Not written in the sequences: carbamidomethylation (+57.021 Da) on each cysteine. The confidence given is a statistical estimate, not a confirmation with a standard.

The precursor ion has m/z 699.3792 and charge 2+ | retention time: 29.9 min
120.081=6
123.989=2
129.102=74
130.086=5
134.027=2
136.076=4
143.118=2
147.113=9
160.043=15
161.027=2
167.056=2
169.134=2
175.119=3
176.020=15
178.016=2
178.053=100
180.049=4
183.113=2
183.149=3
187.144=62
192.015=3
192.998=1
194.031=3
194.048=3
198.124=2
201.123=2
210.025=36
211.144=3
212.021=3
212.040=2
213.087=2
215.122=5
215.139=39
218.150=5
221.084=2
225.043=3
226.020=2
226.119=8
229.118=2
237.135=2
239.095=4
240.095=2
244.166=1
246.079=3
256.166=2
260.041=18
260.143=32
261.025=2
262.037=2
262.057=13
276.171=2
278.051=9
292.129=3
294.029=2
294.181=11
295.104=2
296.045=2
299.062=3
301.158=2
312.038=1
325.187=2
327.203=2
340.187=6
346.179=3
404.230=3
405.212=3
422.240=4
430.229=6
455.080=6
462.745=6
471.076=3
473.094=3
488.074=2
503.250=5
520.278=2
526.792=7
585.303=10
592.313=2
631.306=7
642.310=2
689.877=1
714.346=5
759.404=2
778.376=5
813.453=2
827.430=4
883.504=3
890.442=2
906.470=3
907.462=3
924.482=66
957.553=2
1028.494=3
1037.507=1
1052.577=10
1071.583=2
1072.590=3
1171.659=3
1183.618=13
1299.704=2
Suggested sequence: TIMKPLEYQFK (almost certain)
Molecular formula: C66H104N14O17S; Precursor error: +1.0 ppm; Backbone bonds with an ion: 9 of 10; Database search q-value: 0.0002; Protein match: Transducin-like enhancer protein 6 (TLE6, Q9H808); Residues whose order the peaks leave open: T1-I2
Peaks accounted for:
147.113	y1
294.181	y2
422.240	y3
585.303	y4
714.346	y5
827.430	y6
924.482	y7
462.745	y7^2+
1052.577	y8
526.792	y8^2+
1183.618	y9
592.313	y9^2+
215.139	b2
346.179	b3
813.453	b7
129.102	y1-H2O
130.086	y1-NH3
276.171	y2-H2O
404.230	y3-H2O
405.212	y3-NH3
906.470	y7-H2O
907.462	y7-NH3
187.144	a2
340.187	int(PLE)
503.250	int(PLEY)
631.306	int(PLEYQ)
778.376	int(PLEYQF)
120.081	immonium F
136.076	immonium Y

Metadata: Taxon: Homo sapiens. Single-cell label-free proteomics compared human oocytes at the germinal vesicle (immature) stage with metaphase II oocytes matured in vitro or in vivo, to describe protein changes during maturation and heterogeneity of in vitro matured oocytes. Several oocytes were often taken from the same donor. The sample: material: oocyte (single cell); time: germinal vesicle stage; treatment: none (immature). For digestion, trypsin was used. Measured on Q Exactive HF (HCD).